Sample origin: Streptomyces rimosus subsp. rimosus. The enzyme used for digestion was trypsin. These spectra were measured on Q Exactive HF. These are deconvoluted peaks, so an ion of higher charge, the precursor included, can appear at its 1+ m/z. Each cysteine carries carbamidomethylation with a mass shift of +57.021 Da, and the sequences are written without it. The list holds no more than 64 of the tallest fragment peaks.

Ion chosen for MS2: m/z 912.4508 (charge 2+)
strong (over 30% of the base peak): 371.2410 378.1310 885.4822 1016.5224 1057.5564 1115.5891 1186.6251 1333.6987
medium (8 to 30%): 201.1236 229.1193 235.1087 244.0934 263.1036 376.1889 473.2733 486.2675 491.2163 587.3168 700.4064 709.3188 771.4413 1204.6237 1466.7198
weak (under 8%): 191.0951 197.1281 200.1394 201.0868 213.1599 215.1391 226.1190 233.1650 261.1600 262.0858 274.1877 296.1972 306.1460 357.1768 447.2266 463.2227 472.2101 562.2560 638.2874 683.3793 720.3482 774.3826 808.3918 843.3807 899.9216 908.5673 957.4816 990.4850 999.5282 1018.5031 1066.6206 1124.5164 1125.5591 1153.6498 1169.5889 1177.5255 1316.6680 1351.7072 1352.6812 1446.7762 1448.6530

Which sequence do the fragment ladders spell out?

At charge 2+, a precursor m/z of 912.4508 gives a neutral mass of 1822.887 Da.

y ladder, starting at 19.018 for water plus a proton, read from the C-terminus:
y2 274.1877: +255.1699 = possibly R + V (order not shown)
y3 371.2410: +97.0533 = P
y4 486.2675: +115.0265 = D
y5 587.3168: +101.0493 = T
y6 700.4064: +113.0896 = L/I
y7 771.4413: +71.0349 = A
y8 885.4822: +114.0409 = N
y9 1016.5224: +131.0402 = M
y10 1115.5891: +99.0667 = V
y11 1186.6251: +71.0360 = A
y12 1333.6987: +147.0736 = F
y13 1446.7762: +113.0775 = L/I
Between the last y ion and the whole peptide (MH+): 377.12 = a gap (residues unknown)

b series (read from the N-terminus; start 1.007, a proton):
b2 263.1036: +262.0963 = possibly D + F, or M + M (order not shown)
b3 378.1310: +115.0274 = D
b4 491.2163: +113.0853 = L/I
b5 638.2874: +147.0711 = F
b6 709.3188: +71.0314 = A
b7 808.3918: +99.0730 = V
b ion 1124.5164: +316.1246 = possibly C(+57.02) + R (order not shown)

The steps fix [gap 262.0963]DLFAVMNALTDP[gap 255.1699], where a mass stands for residues that they leave open. Each L may be isoleucine.

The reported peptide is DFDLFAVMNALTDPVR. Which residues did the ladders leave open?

Gap 262.0963 -> DF (262.095)
Gap 255.1699 -> VR (255.170)
Its calculated mass is 1822.892 Da, and the precursor gives 1822.887.

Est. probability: 99%
Peak labels: 1186.63 (y(11)+); 1016.52 (y(9)+); 378.13 (b(3)+); 371.24 (y(3)+); 1115.59 (y(10)+); 1333.70 (y(12)+); 885.48 (y(8)+); 263.10 (b(2)+); 235.11 (a(2)+); 491.22 (b(4)+); 587.32 (y(5)+); 709.32 (b(6)+); 700.41 (y(6)+); 486.27 (y(4)+); 771.44 (y(7)+); 376.19 (int(FDL)); 201.12 (int(DL-CO)); 229.12 (int(DL)); 447.23 (int(DLFA)); 1446.78 (y(13)+); 274.19 (y(2)+); 215.14 (int(LT)); 1169.59 (y(11)-NH3+); 197.13 (int(PV)); 233.17 (int(LF-CO)); 1316.67 (y(12)-NH3+); 638.29 (b(5)+); 261.16 (int(LF)); 808.39 (b(7)+); 463.22 (a(4)+); 683.38 (y(6)-NH3+); 1124.52 (b(10)+)